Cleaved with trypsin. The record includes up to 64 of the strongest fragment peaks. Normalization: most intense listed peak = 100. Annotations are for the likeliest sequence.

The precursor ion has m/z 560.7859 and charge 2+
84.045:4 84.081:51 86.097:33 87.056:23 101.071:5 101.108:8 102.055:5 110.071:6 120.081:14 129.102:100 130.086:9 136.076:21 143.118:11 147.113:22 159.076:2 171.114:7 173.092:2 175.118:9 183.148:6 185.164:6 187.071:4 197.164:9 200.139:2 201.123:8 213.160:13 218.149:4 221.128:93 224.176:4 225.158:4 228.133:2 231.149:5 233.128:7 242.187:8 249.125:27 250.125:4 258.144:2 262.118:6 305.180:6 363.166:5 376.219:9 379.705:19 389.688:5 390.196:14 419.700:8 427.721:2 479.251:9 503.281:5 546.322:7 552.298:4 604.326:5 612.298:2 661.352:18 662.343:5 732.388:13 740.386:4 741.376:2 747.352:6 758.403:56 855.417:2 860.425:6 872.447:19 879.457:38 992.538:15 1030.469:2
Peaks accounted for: 129.10: y_1-H2O, 221.13: a_2, 758.40: y_7, 84.08: imm K-NH3, 86.10: imm L/I, 249.13: b_2, 87.06: imm N, 147.11: y_1, 872.45: y_8, 379.71: y_7^2, 661.35: y_6, 120.08: imm F, 390.20: y_3, 130.09: y_1-NH3, 101.11: imm K, 262.12: int(FN), 503.28: y_4, 363.17: b_3, 604.33: y_5, 102.06: imm E, 84.05: imm E-H2O, 740.39: y_7-H2O, 200.14: int(IN-CO), 228.13: int(IN), 612.30: int(PGTINE), 741.38: y_7-NH3, 159.08: int(GT), 427.72: y_8-H2O^2, 258.14: y_2-H2O, 855.42: y_8-NH3
Best match: TFNPGTINEK, 99%
Modified residues: none
Mass error: +1.1 ppm
Cleavages seen: 7 of 9
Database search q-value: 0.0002
Observed mass: 1119.557 Da